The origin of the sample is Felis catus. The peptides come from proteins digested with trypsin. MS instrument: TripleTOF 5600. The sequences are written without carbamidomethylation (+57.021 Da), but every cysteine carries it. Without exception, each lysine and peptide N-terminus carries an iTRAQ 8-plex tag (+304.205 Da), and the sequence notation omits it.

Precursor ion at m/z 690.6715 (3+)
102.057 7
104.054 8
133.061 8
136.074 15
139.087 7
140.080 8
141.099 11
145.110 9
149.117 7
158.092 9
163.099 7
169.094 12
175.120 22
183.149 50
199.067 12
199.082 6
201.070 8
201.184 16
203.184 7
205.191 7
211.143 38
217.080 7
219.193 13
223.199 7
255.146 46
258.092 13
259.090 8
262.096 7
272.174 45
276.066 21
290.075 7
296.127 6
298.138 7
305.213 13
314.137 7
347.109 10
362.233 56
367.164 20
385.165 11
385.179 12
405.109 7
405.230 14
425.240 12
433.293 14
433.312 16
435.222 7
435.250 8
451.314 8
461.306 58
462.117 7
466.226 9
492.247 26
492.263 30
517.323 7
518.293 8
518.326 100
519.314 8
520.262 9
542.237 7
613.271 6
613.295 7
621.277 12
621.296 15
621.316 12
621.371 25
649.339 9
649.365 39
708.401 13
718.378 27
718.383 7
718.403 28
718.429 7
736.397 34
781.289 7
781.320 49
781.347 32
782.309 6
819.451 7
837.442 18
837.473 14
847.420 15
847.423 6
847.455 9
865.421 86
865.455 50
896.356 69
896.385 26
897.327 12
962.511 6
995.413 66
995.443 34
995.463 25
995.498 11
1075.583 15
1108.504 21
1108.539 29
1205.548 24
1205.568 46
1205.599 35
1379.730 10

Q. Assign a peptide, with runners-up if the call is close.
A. {"GVGMSEPLVDCEGYPR": "very high, 99%"}

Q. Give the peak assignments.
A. 104.054 [imm M] | 136.074 [imm Y] | 158.092 [y1-NH3] | 175.120 [y1] | 255.146 [y2-NH3] | 272.174 [y2] | 276.066 [int. DC] | 296.127 [int. SEP-H2O] | 305.213 [whole tag] | 314.137 [int. SEP] | 362.233 [b1] | 405.109 [int. DCE] | 425.240 [int. PLVD] | 433.312 [a2] | 461.306 [b2] | 492.263 [y4] | 518.326 [b3] | 621.296 [y5] | 621.371 [a4] | 649.365 [b4] | 708.401 [a5] | 718.383 [b5-H2O] | 736.397 [b5] | 781.320 [y6] | 847.423 [b6-H2O] | 865.455 [b6] | 896.356 [y7] | 962.511 [b7] | 995.413 [y8] | 1075.583 [b8] | 1108.504 [y9] | 1205.568 [y10]